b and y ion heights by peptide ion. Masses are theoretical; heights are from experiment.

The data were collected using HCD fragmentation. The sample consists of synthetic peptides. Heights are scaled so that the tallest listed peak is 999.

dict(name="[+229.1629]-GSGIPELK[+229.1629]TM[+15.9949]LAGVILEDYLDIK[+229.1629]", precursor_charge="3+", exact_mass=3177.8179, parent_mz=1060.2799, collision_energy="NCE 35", Mz=np.array([287.192, 376.276, 431.245, 489.360, 544.329, 604.387, 620.887, 671.411, 717.471, 744.928, 770.425, 801.470, 836.989, 865.500, 880.534, 915.034, 971.576, 995.561, 1028.118, 1092.639, 1124.604, 1150.153, 1231.684, 1237.688, 1318.255, 1345.740, 1350.772, 1449.840, 1506.862, 1577.899, 1690.983]), I=np.array([70, 649, 180, 999, 579, 290, 260, 230, 170, 100, 160, 150, 130, 240, 370, 290, 210, 260, 270, 50, 310, 150, 60, 340, 90, 70, 240, 60, 160, 100, 40]), ann=["b(1)", "y(1)", "b(3)", "y(2)", "b(4)", "y(3)", "b(8)(2+)", "b(9)(2+)", "y(4)", "b(10)(2+)", "b(6)", "b(11)(2+)", "b(12)(2+)", "b(13)(2+)", "y(5)", "b(14)(2+)", "b(15)(2+)", "y(6)", "b(16)(2+)", "b(17)(2+)", "y(7)", "b(18)(2+)", "b(19)(2+)", "y(8)", "y(19)(2+)", "b(21)(2+)", "y(9)", "y(10)", "y(11)", "y(12)", "y(13)"])

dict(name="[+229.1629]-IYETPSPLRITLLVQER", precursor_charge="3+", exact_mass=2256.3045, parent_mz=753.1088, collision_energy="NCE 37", Mz=np.array([175.119, 304.162, 343.254, 432.220, 506.318, 531.289, 564.348, 635.360, 643.869, 644.373, 669.417, 736.408, 750.935, 757.457, 761.459, 807.477, 811.983, 858.504, 864.019, 876.504, 913.553, 920.493, 958.036, 971.588, 1042.104, 1130.630]), I=np.array([999, 100, 869, 110, 270, 160, 60, 729, 100, 280, 60, 529, 210, 280, 200, 280, 250, 390, 330, 150, 70, 390, 250, 410, 130, 70]), ann=["y(1)", "y(2)", "b(1)", "y(3)", "b(2)", "y(4)", "y(9)(2+)", "b(3)", "b(9)(2+)", "y(5)", "y(11)(2+)", "b(4)", "b(11)(2+)", "y(6)", "y(13)(2+)", "b(12)(2+)", "y(14)(2+)", "y(7)", "b(13)(2+)", "y(15)(2+)", "b(14)(2+)", "b(6)", "y(16)(2+)", "y(8)", "b(16)(2+)", "b(8)"])

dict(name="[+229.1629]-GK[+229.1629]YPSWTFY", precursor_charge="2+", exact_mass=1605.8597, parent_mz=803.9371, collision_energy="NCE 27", Mz=np.array([182.081, 329.150, 430.197, 452.786, 496.302, 589.342, 616.277, 639.866, 644.450, 713.400, 800.361, 807.513, 963.425, 991.598, 1177.677, 1278.725]), I=np.array([10, 80, 20, 10, 170, 370, 20, 999, 60, 829, 80, 200, 20, 70, 70, 70]), ann=["y(1)", "y(2)", "y(3)", "b(4)(2+)", "b(5)(2+)", "b(6)(2+)", "y(4)", "b(7)(2+)", "b(2)", "b(8)(2+)", "y(6)", "b(3)", "y(7)", "b(5)", "b(6)", "b(7)"])

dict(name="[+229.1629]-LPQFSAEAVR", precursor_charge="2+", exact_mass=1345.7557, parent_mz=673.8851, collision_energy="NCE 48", Mz=np.array([175.119, 274.187, 343.254, 345.224, 440.307, 474.267, 545.304, 568.366, 632.336, 715.434, 779.405, 802.466, 873.503, 907.463, 1002.546, 1004.516]), I=np.array([999, 100, 629, 320, 40, 40, 40, 180, 70, 40, 60, 30, 20, 30, 20, 110]), ann=["y(1)", "y(2)", "b(1)", "y(3)", "b(2)", "y(4)", "y(5)", "b(3)", "y(6)", "b(4)", "y(7)", "b(5)", "b(6)", "y(8)", "b(7)", "y(9)"])

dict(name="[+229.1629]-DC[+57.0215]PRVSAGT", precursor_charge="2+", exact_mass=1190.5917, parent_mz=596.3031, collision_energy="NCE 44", Mz=np.array([120.066, 177.087, 345.197, 379.694, 472.745, 505.228, 508.263, 536.774, 602.281, 687.378, 847.409]), I=np.array([170, 140, 729, 350, 50, 999, 40, 70, 60, 170, 589]), ann=["y(1)", "y(2)", "b(1)", "b(4)(2+)", "b(6)(2+)", "b(2)", "b(7)(2+)", "b(8)(2+)", "b(3)", "y(7)", "y(8)"])

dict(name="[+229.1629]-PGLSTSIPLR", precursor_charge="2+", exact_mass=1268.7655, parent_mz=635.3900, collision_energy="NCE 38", Mz=np.array([175.119, 288.203, 384.244, 385.256, 497.328, 498.340, 584.361, 585.372, 685.408, 686.420, 772.440, 773.452, 885.524, 886.536, 943.557, 982.577, 1095.661]), I=np.array([999, 30, 210, 350, 220, 90, 100, 110, 160, 110, 699, 490, 480, 270, 140, 40, 170]), ann=["y(1)", "y(2)", "b(2)", "y(3)", "b(3)", "y(4)", "b(4)", "y(5)", "b(5)", "y(6)", "b(6)", "y(7)", "b(7)", "y(8)", "y(9)", "b(8)", "b(9)"])

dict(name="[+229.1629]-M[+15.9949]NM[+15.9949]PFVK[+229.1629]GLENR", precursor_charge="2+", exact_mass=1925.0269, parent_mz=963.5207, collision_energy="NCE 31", Mz=np.array([175.119, 289.162, 377.206, 418.204, 491.249, 531.289, 588.310, 638.284, 644.882, 718.400, 775.422, 876.465, 945.568, 981.474, 1044.636, 1191.705, 1288.757, 1338.731, 1435.793, 1549.836]), I=np.array([370, 929, 270, 120, 170, 50, 450, 230, 250, 100, 100, 110, 340, 80, 190, 50, 999, 90, 80, 100]), ann=["y(1)", "y(2)", "b(1)", "y(3)", "b(2)", "y(4)", "y(5)", "b(3)", "y(9)(2+)", "y(10)(2+)", "y(11)(2+)", "b(11)(2+)", "y(6)", "b(6)", "y(7)", "y(8)", "y(9)", "b(7)", "y(10)", "y(11)"])

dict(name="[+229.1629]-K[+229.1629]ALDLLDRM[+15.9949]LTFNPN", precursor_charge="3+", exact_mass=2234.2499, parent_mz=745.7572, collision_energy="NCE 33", Mz=np.array([133.061, 230.114, 294.218, 329.736, 344.156, 386.278, 443.792, 500.334, 556.876, 587.428, 614.389, 692.440, 822.500, 873.023, 886.576, 946.558, 1003.579, 1227.771, 1349.688]), I=np.array([40, 999, 20, 30, 60, 50, 300, 50, 40, 20, 80, 40, 30, 40, 80, 60, 230, 30, 10]), ann=["y(1)", "y(2)", "b(1)(2+)", "b(2)(2+)", "y(3)", "b(3)(2+)", "b(4)(2+)", "b(5)(2+)", "b(6)(2+)", "b(1)", "b(7)(2+)", "b(8)(2+)", "b(10)(2+)", "b(11)(2+)", "b(4)", "b(12)(2+)", "b(13)(2+)", "b(7)", "y(11)"])

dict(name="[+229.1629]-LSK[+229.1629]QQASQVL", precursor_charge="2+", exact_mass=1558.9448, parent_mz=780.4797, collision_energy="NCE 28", Mz=np.array([231.170, 343.254, 522.334, 557.853, 601.369, 665.398, 714.932, 787.544, 915.603, 1043.661, 1114.698, 1201.730, 1217.705]), I=np.array([20, 60, 90, 140, 160, 849, 999, 20, 20, 20, 20, 20, 30]), ann=["y(2)", "b(1)", "b(5)(2+)", "b(6)(2+)", "b(7)(2+)", "b(8)(2+)", "b(9)(2+)", "b(3)", "b(4)", "b(5)", "b(6)", "b(7)", "y(9)"])

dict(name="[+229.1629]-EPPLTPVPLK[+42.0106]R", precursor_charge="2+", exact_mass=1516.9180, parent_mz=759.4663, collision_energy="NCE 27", Mz=np.array([175.119, 345.224, 359.213, 456.266, 531.837, 555.361, 580.364, 666.402, 751.482, 767.450, 852.530, 963.571, 965.614, 1062.667, 1159.720, 1343.814]), I=np.array([100, 10, 999, 70, 10, 80, 809, 60, 260, 110, 60, 90, 20, 50, 470, 30]), ann=["y(1)", "y(2)", "b(1)", "b(2)", "y(9)(2+)", "y(4)", "y(10)(2+)", "b(4)", "y(6)", "b(5)", "y(7)", "b(7)", "y(8)", "y(9)", "y(10)", "b(10)"])

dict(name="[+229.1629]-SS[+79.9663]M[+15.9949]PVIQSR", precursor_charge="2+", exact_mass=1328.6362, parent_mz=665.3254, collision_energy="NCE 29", Mz=np.array([175.119, 262.151, 317.202, 390.210, 484.201, 503.294, 631.236, 699.415, 827.357, 846.450, 940.441, 1068.500]), I=np.array([460, 290, 320, 300, 739, 200, 170, 999, 140, 490, 200, 100]), ann=["y(1)", "y(2)", "b(1)", "y(3)", "b(2)", "y(4)", "b(3)", "y(6)", "b(5)", "y(7)", "b(6)", "b(7)"])

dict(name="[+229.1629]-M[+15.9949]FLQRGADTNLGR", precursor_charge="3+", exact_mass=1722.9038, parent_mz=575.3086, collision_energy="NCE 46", Mz=np.array([175.119, 232.140, 345.224, 377.206, 459.267, 480.254, 524.274, 544.284, 560.315, 582.805, 600.826, 637.358, 674.360, 675.342, 746.379, 803.401, 1087.560]), I=np.array([839, 220, 110, 170, 170, 40, 120, 60, 999, 40, 60, 40, 90, 180, 110, 529, 30]), ann=["y(1)", "y(2)", "y(3)", "b(1)", "y(4)", "y(9)(2+)", "b(2)", "y(10)(2+)", "y(5)", "b(8)(2+)", "y(11)(2+)", "b(3)", "y(12)(2+)", "y(6)", "y(7)", "y(8)", "y(10)"])

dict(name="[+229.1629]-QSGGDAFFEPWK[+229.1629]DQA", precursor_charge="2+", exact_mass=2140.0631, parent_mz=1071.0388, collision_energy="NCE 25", Mz=np.array([358.229, 445.261, 502.282, 559.304, 674.331, 690.398, 745.368, 892.436, 904.972, 962.486, 973.530, 1026.515, 1039.505, 1102.573, 1168.547, 1249.641, 1396.710, 1467.747]), I=np.array([330, 140, 30, 40, 999, 150, 180, 270, 310, 989, 879, 240, 190, 130, 659, 110, 70, 250]), ann=["b(1)", "b(2)", "b(3)", "b(4)", "b(5)", "y(4)", "b(6)", "b(7)", "b(12)(2+)", "b(13)(2+)", "y(6)", "b(14)(2+)", "b(8)", "y(7)", "b(9)", "y(8)", "y(9)", "y(10)"])

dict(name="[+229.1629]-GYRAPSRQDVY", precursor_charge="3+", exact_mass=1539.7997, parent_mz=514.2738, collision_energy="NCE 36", Mz=np.array([182.081, 281.150, 287.192, 303.682, 339.200, 431.243, 450.255, 509.293, 573.323, 630.836, 767.368, 864.421, 935.458]), I=np.array([705, 59, 118, 999, 176, 235, 411, 529, 118, 235, 118, 529, 294]), ann=["y(1)", "y(2)", "b(1)", "b(3)(2+)", "b(4)(2+)", "b(6)(2+)", "b(2)", "b(7)(2+)", "b(8)(2+)", "b(9)(2+)", "y(6)", "y(7)", "y(8)"])